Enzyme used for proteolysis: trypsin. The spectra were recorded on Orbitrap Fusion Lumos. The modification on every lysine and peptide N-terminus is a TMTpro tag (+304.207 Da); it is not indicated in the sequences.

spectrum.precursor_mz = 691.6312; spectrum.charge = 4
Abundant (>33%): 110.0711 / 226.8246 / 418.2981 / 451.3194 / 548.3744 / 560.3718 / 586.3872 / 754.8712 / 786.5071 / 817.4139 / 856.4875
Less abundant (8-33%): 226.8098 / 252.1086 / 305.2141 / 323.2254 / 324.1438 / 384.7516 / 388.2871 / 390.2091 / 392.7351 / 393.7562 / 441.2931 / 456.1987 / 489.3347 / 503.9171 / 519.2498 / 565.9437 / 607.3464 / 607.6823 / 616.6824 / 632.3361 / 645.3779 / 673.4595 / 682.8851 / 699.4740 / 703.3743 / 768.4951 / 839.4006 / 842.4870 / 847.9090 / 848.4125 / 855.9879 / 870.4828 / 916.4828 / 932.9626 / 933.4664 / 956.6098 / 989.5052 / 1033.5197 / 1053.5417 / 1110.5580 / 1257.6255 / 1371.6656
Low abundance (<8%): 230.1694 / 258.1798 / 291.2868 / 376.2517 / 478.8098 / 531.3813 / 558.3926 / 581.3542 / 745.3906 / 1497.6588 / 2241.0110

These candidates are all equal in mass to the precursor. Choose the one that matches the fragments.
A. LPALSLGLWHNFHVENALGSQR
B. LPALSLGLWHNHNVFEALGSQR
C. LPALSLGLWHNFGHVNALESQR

Answer: C

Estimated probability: 0.99
Identified fragments: 390.2091 -> y3; 519.2498 -> y4; 632.3361 -> y5; 703.3743 -> y6; 817.4139 -> y7; 916.4828 -> y8; 1053.5417 -> y9; 1110.5580 -> y10; 1257.6255 -> y11; 1371.6656 -> y12; 754.8712 -> y13++; 847.9090 -> y14++; 932.9626 -> y16++; 989.5052 -> y17++; 418.2981 -> b1; 586.3872 -> b3; 699.4740 -> b4; 786.5071 -> b5; 956.6098 -> b7; 855.9879 -> b13++; 616.6824 -> b14+++; 839.4006 -> y14-NH3++; 768.4951 -> b5-H2O; 558.3926 -> a3; 252.1086 -> internal HN; 324.1438 -> internal WH; 456.1987 -> internal HNFG; 110.0711 -> immonium H; 305.2141 -> whole tag; 848.4125 -> y14++ iso1; 856.4875 -> b13++ iso1; 933.4664 -> y16++ iso1